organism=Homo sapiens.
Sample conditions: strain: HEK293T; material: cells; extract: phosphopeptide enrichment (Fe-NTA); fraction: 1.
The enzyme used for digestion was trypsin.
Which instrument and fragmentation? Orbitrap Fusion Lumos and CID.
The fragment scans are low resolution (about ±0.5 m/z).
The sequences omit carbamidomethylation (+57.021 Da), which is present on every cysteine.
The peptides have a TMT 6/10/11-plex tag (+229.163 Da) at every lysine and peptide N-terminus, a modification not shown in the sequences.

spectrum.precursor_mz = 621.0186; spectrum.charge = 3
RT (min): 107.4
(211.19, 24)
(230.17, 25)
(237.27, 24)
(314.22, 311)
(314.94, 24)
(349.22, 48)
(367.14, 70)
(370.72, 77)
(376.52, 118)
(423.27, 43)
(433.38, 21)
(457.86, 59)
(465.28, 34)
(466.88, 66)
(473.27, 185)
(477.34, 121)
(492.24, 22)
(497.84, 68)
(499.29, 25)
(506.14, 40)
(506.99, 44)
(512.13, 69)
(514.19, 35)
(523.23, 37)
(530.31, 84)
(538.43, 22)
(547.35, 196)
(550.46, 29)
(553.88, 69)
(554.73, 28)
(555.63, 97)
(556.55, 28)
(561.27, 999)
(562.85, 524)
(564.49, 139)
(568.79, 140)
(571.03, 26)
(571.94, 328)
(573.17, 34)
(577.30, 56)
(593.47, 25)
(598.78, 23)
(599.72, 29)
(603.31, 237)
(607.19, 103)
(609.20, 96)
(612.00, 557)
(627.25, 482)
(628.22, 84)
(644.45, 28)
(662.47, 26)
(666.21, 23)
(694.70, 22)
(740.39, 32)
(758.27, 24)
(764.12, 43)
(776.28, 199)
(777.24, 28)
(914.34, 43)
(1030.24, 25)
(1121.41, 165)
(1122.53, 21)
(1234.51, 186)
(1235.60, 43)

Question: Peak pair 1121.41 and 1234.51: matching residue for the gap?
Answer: A residue mass of 113.08, that of leucine or isoleucine (L/I), matches the observed gap of 113.10.

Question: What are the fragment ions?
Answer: 473.27 is y2, 530.31 is y3, 627.25 is y4, 314.22 is y4²⁺, 740.39 is y5, 370.72 is y5²⁺, 477.34 is y7²⁺, 644.45 is b4, 1121.41 is b8, 561.27 is b8²⁺, 1234.51 is b9, 568.79 is b9-H3PO4²⁺, 628.22 is y4+i, 1122.53 is b8+i, 1235.60 is b9+i

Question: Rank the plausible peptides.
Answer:
1. LMGLS(+79.97)PNVLPGPK - 0.99

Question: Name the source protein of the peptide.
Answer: Dachshund homolog 1 (DACH1, Q9UI36), residues 543 to 555.

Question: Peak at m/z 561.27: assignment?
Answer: m/z 561.27 is b8²⁺: the first 8 residues (LMGLSPNV), charge 2+.

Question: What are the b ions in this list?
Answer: b4, b8 and b9.